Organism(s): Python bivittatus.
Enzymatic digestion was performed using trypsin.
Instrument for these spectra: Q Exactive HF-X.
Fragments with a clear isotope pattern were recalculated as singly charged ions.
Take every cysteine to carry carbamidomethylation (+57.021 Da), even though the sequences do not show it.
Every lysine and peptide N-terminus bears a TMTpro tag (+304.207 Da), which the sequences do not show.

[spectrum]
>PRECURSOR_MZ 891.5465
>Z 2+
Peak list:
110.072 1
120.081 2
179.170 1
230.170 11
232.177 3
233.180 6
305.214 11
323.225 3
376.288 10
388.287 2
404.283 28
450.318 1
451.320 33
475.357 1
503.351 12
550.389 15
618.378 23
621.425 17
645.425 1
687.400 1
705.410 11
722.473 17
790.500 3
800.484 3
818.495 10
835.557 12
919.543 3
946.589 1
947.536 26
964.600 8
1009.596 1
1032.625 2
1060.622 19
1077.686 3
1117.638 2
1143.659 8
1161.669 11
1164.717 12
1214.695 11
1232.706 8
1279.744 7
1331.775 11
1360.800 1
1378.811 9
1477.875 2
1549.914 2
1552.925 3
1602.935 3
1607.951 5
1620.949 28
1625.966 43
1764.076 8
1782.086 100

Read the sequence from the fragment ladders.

The neutral mass is 1781.078 Da for the 2+ precursor at m/z 891.5465.

Stepping through the y ions from the C-terminus, beginning from water plus a proton (19.018):
y1 451.320: +432.302 = K(+304.21)
y2 550.389: +99.069 = V
y3 621.425: +71.036 = A
y4 722.473: +101.048 = T
y5 835.557: +113.084 = L/I
y6 964.600: +129.043 = possibly E
y7 1077.686: +113.086 = L/I
y8 1164.717: +87.031 = S
y9 1279.744: +115.027 = D
y10 1378.811: +99.067 = V
What is left from the last y ion to MH+: 403.27 = V with the terminal +304.21

Start at 1.007 (a proton) and follow the b series from the N-terminus:
b1 404.283: +403.276 = V with the terminal +304.21
b2 503.351: +99.068 = V
b3 618.378: +115.027 = D
b4 705.410: +87.032 = S
b5 818.495: +113.085 = L/I
b6 947.536: +129.041 = possibly E
b7 1060.622: +113.086 = L/I
b8 1161.669: +101.047 = T
b9 1232.706: +71.037 = A
b10 1331.775: +99.069 = V
MH+ minus water minus the last b ion: 432.30 = K(+304.21)

These singly charged ions give only part of the sequence: VVDSL[129.041 Da]LTAVK. Leu and Ile weigh the same, so both are written L.

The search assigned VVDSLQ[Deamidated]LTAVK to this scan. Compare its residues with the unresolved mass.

Q[Deamidated] weighs 129.043, for the gap of 129.041.
The whole peptide comes to 1781.080 Da, against 1781.078 measured.

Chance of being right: 99%
Labelled peaks: 305.214 = tag ion, 376.288 = a1, 404.283 = b1, 451.320 = y1, 475.357 = a2, 503.351 = b2, 550.389 = y2, 618.378 = b3, 621.425 = y3, 687.400 = b4-H2O, 705.410 = b4, 722.473 = y4, 790.500 = a5, 800.484 = b5-H2O, 818.495 = b5, 835.557 = y5, 919.543 = a6, 946.589 = y6-H2O, 947.536 = b6, 964.600 = y6, 1032.625 = a7, 1060.622 = b7, 1077.686 = y7, 1143.659 = b8-H2O, 1161.669 = b8, 1164.717 = y8, 1214.695 = b9-H2O, 1232.706 = b9, 1279.744 = y9, 1331.775 = b10, 1360.800 = y10-H2O, 1378.811 = y10, 1782.086 = precursor